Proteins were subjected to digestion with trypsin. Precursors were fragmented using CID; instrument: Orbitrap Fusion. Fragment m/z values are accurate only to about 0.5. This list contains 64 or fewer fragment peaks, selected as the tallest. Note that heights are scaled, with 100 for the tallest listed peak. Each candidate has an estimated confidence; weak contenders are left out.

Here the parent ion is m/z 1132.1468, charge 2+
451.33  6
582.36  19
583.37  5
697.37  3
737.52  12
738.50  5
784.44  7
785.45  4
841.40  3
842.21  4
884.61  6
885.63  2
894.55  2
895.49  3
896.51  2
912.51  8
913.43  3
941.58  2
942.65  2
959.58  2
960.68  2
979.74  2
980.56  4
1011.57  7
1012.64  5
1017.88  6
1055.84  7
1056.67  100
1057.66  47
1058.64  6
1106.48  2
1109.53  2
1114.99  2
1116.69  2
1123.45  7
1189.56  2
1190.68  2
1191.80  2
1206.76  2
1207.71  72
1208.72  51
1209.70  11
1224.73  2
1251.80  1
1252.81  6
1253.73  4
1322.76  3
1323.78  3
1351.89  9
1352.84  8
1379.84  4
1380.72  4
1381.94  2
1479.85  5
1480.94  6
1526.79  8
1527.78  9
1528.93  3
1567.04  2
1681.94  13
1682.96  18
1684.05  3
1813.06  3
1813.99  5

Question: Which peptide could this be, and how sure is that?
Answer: (tmtpro)-K(tmtpro)FGDPVVQSDMK(tmtpro)
Estimated confidence: almost certain

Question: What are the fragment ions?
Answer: [(1056.67, "b4"), (1207.71, "y8"), (1208.72, "y8+i"), (1057.66, "b4+i"), (582.36, "y2"), (1681.94, "b10"), (737.52, "b1"), (1527.78, "y11+i"), (1351.89, "b7"), (1526.79, "y11"), (1352.84, "b7+i"), (912.51, "y5"), (784.44, "y4"), (1011.57, "y6"), (1252.81, "b6"), (884.61, "b2"), (451.33, "y1"), (583.37, "y2+i"), (1012.64, "y6+i"), (738.50, "b1+i"), (1479.85, "b8"), (1253.73, "b6+i"), (1380.72, "y10+i"), (1379.84, "y10"), (785.45, "y4+i"), (913.43, "y5+i"), (697.37, "y3"), (1323.78, "a7"), (1322.76, "y9"), (895.49, "y5-17"), (1813.06, "b11"), (941.58, "b3"), (885.63, "b2+i"), (1567.04, "b9"), (896.51, "y5-17+i"), (942.65, "b3+i")]